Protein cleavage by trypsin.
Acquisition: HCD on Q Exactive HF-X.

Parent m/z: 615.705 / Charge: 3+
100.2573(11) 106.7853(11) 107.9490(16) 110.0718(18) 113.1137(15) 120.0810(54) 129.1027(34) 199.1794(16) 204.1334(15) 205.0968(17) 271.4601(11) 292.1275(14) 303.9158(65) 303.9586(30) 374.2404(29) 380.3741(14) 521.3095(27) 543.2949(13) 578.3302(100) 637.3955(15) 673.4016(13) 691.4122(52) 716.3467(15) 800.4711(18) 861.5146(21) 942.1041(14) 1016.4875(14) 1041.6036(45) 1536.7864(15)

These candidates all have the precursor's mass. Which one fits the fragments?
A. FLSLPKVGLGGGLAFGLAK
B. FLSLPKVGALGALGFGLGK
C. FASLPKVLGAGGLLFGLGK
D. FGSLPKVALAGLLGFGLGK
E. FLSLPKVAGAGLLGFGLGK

Candidate D. b and y ions matched to peaks: 0 for A, 5 for B, 5 for C, 10 for D and 7 for E.

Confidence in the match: 99%
Peak identities: 120.08 Imm-F, 129.10 y1-H2O, 204.13 y2, 205.10 b2, 292.13 b3, 374.24 y4, 521.31 y5, 578.33 y6, 691.41 y7, 800.47 b8, 861.51 y9, 1041.60 b11